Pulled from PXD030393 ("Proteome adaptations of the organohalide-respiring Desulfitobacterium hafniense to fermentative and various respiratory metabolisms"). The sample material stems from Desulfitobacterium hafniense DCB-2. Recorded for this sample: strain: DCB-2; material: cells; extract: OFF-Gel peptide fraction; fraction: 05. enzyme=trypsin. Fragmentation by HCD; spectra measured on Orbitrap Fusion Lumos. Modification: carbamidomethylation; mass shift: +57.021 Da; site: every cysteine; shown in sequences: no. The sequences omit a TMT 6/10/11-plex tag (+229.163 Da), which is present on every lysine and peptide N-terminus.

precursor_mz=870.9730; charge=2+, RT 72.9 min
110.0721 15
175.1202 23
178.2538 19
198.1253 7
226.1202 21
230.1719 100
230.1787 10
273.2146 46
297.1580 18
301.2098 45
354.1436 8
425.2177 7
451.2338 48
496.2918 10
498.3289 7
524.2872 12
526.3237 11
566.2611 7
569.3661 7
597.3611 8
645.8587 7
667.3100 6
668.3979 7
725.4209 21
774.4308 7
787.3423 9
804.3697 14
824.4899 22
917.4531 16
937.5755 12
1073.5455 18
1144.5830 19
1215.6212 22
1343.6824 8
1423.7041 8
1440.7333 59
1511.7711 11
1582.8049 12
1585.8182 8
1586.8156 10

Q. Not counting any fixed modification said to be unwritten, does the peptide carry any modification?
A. No, none to report.

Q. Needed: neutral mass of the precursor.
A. The m/z less the proton mass (1.00728), all multiplied by 2, is 1739.931 Da.

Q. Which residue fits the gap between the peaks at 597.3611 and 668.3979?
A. The gap equals 71.0368 and corresponds to alanine (A), which has a residue mass of 71.0371.

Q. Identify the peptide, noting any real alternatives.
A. APQAAGVIHTDFER
Reliability: very strong

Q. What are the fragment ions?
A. H immonium 110.0721, y1 175.1202, int PQ-CO 198.1253, int PQ 226.1202, whole tag 230.1719, a1 273.2146, int PQA 297.1580, b1 301.2098, int HTD 354.1436, int PQAAG 425.2177, y3 451.2338, a3 498.3289, int PQAAGV 524.2872, b3 526.3237, y4 566.2611, a4 569.3661, b4 597.3611, b11²⁺ 645.8587, y5 667.3100, b5 668.3979, b6 725.4209, y6-NH3 787.3423, y6 804.3697, b7 824.4899, y7 917.4531, b8 937.5755, y9 1073.5455, y10 1144.5830, y11 1215.6212, y12 1343.6824, y13-NH3 1423.7041, y13 1440.7333

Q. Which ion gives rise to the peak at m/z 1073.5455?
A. The peak at m/z 1073.5455 comes from y9, that is, the last 9 residues (GVIHTDFER), charge 1+.

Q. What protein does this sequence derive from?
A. Ribosome-binding ATPase YchF (ychF, B8G0J5), residues 304 to 317.

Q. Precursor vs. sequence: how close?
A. Compared with the calculated m/z (870.9652), the error amounts to +9.0 ppm.